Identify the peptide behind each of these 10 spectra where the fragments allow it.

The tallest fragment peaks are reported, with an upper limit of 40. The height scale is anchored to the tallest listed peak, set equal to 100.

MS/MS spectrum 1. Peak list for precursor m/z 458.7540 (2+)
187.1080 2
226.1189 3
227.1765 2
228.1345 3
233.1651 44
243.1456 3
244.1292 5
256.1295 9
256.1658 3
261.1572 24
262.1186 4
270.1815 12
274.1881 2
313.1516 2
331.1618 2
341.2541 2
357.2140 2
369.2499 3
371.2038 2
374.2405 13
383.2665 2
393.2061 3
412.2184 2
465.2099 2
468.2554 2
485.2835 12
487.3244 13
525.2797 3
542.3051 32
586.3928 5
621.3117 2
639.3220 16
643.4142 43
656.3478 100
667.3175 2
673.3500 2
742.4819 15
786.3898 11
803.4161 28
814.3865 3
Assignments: 233.17 -> a2, 243.15 -> y4^2, 261.16 -> b2, 262.12 -> int(FN), 274.19 -> y2, 371.20 -> y3-NH3, 468.26 -> y4-NH3, 485.28 -> y4, 525.28 -> y5-NH3, 542.31 -> y5, 639.32 -> y6-NH3, 656.35 -> y6, 786.39 -> y7-NH3, 803.42 -> y7
Candidate: LFNGPNVR
Chance of being right: 99%

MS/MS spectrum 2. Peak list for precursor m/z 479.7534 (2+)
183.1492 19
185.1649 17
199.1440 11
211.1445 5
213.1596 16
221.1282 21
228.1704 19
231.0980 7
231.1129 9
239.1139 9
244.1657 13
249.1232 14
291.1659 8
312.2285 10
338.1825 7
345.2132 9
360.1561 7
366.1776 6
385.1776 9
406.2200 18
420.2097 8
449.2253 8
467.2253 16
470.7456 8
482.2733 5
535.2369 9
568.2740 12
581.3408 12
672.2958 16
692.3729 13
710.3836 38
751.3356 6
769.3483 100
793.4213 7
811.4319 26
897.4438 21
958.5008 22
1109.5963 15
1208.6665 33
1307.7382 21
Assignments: 221.13 -> a2, 231.11 -> b2-H2O, 244.17 -> y2, 249.12 -> b2, 338.18 -> int(VHT), 345.21 -> y3, 360.16 -> b3-H2O, 366.18 -> int(EVH), 406.22 -> y7^2, 467.23 -> int(TEVH), 470.75 -> precursor-H2O^2, 482.27 -> y4, 581.34 -> y5, 692.37 -> y6-H2O, 710.38 -> y6, 793.42 -> y7-H2O, 811.43 -> y7, 958.50 -> precursor
Candidate: FTEVHTPK
Chance of being right: 99%

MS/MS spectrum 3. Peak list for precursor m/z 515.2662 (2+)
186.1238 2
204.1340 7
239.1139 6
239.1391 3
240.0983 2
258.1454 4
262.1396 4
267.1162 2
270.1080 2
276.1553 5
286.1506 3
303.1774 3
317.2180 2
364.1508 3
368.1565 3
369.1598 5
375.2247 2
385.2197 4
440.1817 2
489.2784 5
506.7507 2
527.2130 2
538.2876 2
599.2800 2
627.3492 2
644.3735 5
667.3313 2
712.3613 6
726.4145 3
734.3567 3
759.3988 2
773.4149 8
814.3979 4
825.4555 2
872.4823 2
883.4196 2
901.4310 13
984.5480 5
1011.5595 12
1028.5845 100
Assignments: 262.14 -> y2, 375.22 -> y3, 506.75 -> precursor-NH3^2, 538.29 -> y4, 667.33 -> y5, 814.40 -> y6, 883.42 -> b7, 901.43 -> y7
Candidate: KSFEYIDK
Chance of being right: 90%

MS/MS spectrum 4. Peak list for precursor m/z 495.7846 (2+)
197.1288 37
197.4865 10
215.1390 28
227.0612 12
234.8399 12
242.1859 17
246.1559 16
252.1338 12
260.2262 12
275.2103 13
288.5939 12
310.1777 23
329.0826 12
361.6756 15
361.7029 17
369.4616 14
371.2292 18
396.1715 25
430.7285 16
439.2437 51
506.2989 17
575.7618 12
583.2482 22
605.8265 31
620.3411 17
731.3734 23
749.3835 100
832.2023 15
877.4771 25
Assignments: 197.13 -> int(PV), 242.19 -> b2, 310.18 -> y2, 371.23 -> b3, 430.73 -> y7-NH3^2, 439.24 -> y7^2, 506.30 -> y4, 620.34 -> y5, 731.37 -> y6-H2O, 749.38 -> y6, 877.48 -> y7
Candidate: LKENPVYK
Chance of being right: 99%

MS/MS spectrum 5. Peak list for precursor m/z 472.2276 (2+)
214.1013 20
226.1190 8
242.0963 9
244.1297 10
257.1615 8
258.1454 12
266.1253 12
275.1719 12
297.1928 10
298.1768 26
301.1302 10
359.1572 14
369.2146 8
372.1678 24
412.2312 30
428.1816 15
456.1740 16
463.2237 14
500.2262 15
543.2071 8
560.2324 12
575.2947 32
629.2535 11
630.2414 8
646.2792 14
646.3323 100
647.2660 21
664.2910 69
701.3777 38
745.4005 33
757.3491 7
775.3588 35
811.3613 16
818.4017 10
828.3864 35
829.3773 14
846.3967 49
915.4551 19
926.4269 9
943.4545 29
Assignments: 463.22 -> precursor-H2O^2, 701.38 -> y6, 943.45 -> precursor
Candidate: [-17.0265]-QMGPMIQR
Chance of being right: 60%
Alternatives: another sequence or form, probability 40%

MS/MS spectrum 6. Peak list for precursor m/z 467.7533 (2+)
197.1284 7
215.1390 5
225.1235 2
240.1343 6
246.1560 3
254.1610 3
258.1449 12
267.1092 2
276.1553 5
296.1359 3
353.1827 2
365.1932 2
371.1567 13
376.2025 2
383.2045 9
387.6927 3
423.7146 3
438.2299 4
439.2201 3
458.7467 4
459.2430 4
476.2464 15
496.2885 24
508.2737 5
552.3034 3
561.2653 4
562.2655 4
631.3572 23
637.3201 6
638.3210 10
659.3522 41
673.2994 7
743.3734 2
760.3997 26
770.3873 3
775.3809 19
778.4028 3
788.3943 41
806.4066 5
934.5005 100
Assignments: 240.13 -> b4-NH3^2, 254.16 -> b2, 258.14 -> y2-H2O, 276.16 -> y2, 365.19 -> b3-H2O, 383.20 -> b3, 439.22 -> y3, 458.75 -> precursor-H2O^2, 459.24 -> precursor-NH3^2, 496.29 -> b4, 552.30 -> y4, 631.36 -> a5, 659.35 -> b5, 760.40 -> a6, 770.39 -> b6-H2O, 778.40 -> y6, 788.39 -> b6, 934.50 -> precursor
Candidate: RPELYEK
Chance of being right: 99%

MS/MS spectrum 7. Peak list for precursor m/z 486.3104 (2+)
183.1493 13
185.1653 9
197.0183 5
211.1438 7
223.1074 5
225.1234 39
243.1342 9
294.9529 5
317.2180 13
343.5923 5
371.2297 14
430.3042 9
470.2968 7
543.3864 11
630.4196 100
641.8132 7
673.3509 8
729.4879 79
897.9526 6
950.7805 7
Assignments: 225.12 -> b2-H2O, 243.13 -> b2, 317.22 -> y3, 371.23 -> int(SLLG), 430.30 -> y4, 543.39 -> y5, 630.42 -> y6, 729.49 -> y7
Candidate: [+42.0106]-SIVSLLGIK
Chance of being right: 99%

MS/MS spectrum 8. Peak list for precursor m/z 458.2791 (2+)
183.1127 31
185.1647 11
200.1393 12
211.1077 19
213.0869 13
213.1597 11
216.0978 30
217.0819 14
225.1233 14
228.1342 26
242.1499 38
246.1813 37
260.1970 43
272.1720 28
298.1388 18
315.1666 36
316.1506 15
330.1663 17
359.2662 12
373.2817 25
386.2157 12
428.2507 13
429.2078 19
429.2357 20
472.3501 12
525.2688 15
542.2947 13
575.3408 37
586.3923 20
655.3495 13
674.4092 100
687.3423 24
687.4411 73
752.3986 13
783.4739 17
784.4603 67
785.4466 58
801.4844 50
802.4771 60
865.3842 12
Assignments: 185.16 -> int(IV-CO), 200.14 -> int(QV-CO), 213.16 -> int(IV), 217.08 -> int(SE), 225.12 -> b2-NH3, 228.13 -> int(QV), 242.15 -> b2, 246.18 -> y2, 298.14 -> int(VSE-H2O), 315.17 -> int(QVS), 316.15 -> int(VSE), 330.17 -> int(SEI), 359.27 -> y3, 428.25 -> b4, 429.24 -> int(VSEI), 575.34 -> y5, 674.41 -> y6, 784.46 -> y7-H2O, 785.45 -> y7-NH3
Candidate: IQVSEIVK
Chance of being right: 99%

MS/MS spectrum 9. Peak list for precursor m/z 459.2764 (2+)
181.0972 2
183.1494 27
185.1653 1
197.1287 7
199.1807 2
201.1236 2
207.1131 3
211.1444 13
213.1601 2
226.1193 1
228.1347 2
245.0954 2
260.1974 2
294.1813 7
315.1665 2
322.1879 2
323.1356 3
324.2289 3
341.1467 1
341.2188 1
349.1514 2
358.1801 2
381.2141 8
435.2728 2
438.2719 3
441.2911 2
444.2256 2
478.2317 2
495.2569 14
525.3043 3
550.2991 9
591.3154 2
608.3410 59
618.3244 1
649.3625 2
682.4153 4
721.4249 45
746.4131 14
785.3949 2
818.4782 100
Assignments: 183.15 -> int(PI-CO), 197.13 -> b2, 211.14 -> int(PI), 228.13 -> int(IN), 294.18 -> y2, 315.17 -> int(INS), 324.23 -> int(PII), 341.22 -> int(IIN), 349.15 -> int(NSF), 381.21 -> y3, 438.27 -> int(PIIN), 478.23 -> y4-NH3, 495.26 -> y4, 525.30 -> int(PIINS), 591.32 -> y5-NH3, 608.34 -> y5, 721.42 -> y6, 818.48 -> y7
Candidate: VPIINSFK
Chance of being right: 99%

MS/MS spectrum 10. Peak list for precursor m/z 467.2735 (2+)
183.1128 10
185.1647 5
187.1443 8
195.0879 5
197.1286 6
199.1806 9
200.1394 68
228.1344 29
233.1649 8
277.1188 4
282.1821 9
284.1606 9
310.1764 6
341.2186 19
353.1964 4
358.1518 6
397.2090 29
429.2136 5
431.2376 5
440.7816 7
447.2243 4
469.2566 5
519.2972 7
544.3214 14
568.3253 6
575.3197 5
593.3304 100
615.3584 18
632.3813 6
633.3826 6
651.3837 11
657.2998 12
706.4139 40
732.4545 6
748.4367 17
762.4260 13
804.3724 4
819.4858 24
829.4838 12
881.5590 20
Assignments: 197.13 -> int(PV), 200.14 -> a2, 228.13 -> b2, 284.16 -> int(PVS), 310.18 -> y2, 341.22 -> b3, 397.21 -> y3, 447.22 -> int(PVSY), 575.32 -> y5-H2O, 593.33 -> y5, 706.41 -> y6
Candidate: NLIPVSYK
Chance of being right: 99%

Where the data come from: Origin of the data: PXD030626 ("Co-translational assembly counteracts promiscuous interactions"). The sample comes from Saccharomyces cerevisiae. Sample details: material: affinity pull-down eluate. The protease used was trypsin. Run on Orbitrap Fusion Lumos. These are deconvoluted peaks, so an ion of higher charge, the precursor included, can appear at its 1+ m/z.